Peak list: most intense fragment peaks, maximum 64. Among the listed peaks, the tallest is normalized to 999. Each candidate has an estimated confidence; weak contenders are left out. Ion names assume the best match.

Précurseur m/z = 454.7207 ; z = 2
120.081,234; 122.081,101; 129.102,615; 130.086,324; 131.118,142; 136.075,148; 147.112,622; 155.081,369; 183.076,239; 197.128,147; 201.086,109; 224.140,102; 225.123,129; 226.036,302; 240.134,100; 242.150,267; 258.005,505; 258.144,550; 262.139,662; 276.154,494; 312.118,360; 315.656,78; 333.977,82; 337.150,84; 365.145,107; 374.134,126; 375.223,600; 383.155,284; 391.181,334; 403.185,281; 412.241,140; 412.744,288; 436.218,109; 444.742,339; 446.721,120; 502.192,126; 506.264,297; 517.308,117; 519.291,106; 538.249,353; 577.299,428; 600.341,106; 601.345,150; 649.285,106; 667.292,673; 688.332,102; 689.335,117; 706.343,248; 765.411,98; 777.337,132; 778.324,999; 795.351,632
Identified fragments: y1 = 147.112, y2 = 276.154, y3 = 391.181, y4 = 538.249, y5 = 667.292, y6 = 795.351, b2 = 242.150, y1-18 = 129.102, y1-17 = 130.086, y2-18 = 258.144, y5-18 = 649.285, y6-18 = 777.337, y6-17 = 778.324, b2-18 = 224.140, b2-17 = 225.123, imm. F = 120.081
Matches:
- IQEFDEK | firm, 99%
Mods: none
Mass error: -2.1 ppm
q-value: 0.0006
Residues the ladder does not order: none

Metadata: Source organism: Spironucleus salmonicida. Native anti-HA co-immunoprecipitation from wild-type and HA-CHC transgenic S. salmonicida trophozoites without cross-linking; SDS-PAGE, Instant blue staining, in-gel trypsin digestion; label-free LC-MS/MS on Orbitrap Fusion Lumos; Scaffold spectral-count filtering. Sample conditions: extract: native anti-HA co-immunoprecipitation eluate. The proteins had been digested by trypsin. Spectra from Orbitrap Fusion Lumos.